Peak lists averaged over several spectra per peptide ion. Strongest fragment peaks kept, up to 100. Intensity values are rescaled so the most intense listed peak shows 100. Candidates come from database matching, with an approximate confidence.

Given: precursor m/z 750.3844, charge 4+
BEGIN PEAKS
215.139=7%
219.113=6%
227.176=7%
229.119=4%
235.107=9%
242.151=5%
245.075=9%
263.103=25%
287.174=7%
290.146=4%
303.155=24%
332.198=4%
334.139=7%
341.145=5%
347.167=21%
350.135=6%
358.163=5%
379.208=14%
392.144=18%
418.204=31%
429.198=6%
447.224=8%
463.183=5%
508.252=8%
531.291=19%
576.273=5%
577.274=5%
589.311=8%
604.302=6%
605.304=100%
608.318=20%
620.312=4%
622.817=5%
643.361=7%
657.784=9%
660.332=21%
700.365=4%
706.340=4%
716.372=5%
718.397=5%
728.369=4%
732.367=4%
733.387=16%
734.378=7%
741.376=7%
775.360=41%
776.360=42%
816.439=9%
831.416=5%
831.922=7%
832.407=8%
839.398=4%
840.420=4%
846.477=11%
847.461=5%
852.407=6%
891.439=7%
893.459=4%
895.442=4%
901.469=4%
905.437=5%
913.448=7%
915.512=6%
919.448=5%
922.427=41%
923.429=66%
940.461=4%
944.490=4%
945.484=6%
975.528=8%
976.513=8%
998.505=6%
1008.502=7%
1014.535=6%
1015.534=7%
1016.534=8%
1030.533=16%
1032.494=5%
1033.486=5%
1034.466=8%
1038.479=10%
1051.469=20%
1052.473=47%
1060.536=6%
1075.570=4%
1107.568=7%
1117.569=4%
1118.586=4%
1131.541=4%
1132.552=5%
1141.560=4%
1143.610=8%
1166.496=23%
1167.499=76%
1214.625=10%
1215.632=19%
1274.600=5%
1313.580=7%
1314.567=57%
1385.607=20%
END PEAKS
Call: KAEQYLLENETTKNYLGIDGIPEFGR
How sure: 0.80
Alternatives: KAEQYLLENETTKNYLGIDGLPEFGR [0.20]
Peaks accounted for for the leading candidate:
ion	m/z
b4++	229.119
y5++	303.155
int. EFG	334.139
y3	379.208
y4	508.252
y5	605.304
b5	620.312
b11++	660.332
y6-H2O	700.365
b6-NH3	716.372
y6	718.397
b6	733.387
b6 13C	734.378
y15-H2O++	831.416
b14++	831.922
y15++	840.420
b7	846.477
b15++	913.448
b8	975.528
b17++	998.505
y10	1060.536
b20-NH3++	1132.552

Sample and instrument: The sample was prepared from Escherichia coli. Peptides were fragmented with HCD.